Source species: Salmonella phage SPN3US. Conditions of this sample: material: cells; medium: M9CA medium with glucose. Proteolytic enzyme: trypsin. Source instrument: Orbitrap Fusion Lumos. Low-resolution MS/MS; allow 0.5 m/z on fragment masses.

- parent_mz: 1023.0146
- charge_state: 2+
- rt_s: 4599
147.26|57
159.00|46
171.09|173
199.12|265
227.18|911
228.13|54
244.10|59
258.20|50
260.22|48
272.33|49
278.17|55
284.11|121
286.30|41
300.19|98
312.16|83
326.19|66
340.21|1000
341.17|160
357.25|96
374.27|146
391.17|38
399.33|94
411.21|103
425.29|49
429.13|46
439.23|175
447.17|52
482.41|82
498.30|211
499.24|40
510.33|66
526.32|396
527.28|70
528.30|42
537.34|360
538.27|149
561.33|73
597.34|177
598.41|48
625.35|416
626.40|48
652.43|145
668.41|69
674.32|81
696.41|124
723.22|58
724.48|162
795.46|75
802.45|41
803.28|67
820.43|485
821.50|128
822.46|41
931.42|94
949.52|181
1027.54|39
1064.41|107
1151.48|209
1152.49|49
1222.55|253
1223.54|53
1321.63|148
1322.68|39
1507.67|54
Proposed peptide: VVPELWVASDEPADYNLK, 0.99
Theoretical neutral mass: 2044.0153 Da | Precursor mass error: -0.3 ppm | Backbone bonds with an ion: 15 of 17 | Protein: Virion structural protein (SPN3US_0141, G5DEN4) | Neutral mass: 2044.015 Da
Peak annotations: 147.26 is y1; 260.22 is y2; 374.27 is y3; 537.34 is y4; 652.43 is y5; 723.22 is y6; 820.43 is y7; 949.52 is y8; 1064.41 is y9; 1151.48 is y10; 1222.55 is y11; 1321.63 is y12; 1507.67 is y13; 199.12 is b2; 425.29 is b4; 724.48 is b6; 1322.68 is b12; 357.25 is y3-NH3; 802.45 is y7-H2O; 931.42 is y8-H2O; 278.17 is b3-H2O; 171.09 is a2; 510.33 is a5; 696.41 is a6; 795.46 is a7; 159.00 is immonium W; 821.50 is y7 isotope; 1152.49 is y10 isotope; 1223.54 is y11 isotope